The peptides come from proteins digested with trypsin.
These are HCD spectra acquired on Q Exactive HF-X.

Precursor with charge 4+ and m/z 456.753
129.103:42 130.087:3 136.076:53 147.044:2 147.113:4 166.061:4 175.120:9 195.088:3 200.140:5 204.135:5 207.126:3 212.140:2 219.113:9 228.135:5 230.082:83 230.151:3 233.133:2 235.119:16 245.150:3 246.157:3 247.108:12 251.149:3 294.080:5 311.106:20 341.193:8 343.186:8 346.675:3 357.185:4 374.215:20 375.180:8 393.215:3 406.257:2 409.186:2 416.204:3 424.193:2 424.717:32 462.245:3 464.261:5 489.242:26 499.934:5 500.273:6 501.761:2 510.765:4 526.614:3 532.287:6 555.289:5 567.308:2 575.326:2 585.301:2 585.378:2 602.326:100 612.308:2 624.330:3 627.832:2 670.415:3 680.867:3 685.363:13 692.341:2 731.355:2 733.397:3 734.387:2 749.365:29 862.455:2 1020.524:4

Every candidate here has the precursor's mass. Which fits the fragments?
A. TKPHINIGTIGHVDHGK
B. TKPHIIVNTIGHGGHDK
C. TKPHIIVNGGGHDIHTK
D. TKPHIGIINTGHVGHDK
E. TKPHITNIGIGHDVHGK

Best fit: A
In terms of matched b and y ions, the counts are 17 for A, 7 for B, 7 for C, 11 for D and 15 for E.

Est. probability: 99%
Fragment matches: {"129.103": "y1-H2O", "749.365": "y7", "341.193": "y3", "532.287": "y15 3+", "500.273": "y14 3+ isotope", "555.289": "y5", "499.934": "y14 3+", "464.261": "b4", "204.135": "y2", "1020.524": "y10", "510.765": "y10 2+", "147.113": "y1", "624.330": "y12 2+", "130.087": "y1-NH3", "346.675": "y6 2+", "230.151": "b2", "680.867": "y13 2+", "733.397": "b14-H2O 2+", "567.308": "y11 2+", "692.341": "y6", "862.455": "y8", "731.355": "y7-H2O", "212.140": "b2-H2O", "501.761": "y10-H2O 2+"}
Another precursor seems to contribute: YM(ox)LDQAR/2 at m/z 456.72, with y1 175.120, y2 246.157, b2 311.106, y3 374.215, b3 424.193, y4 489.242, y5 602.326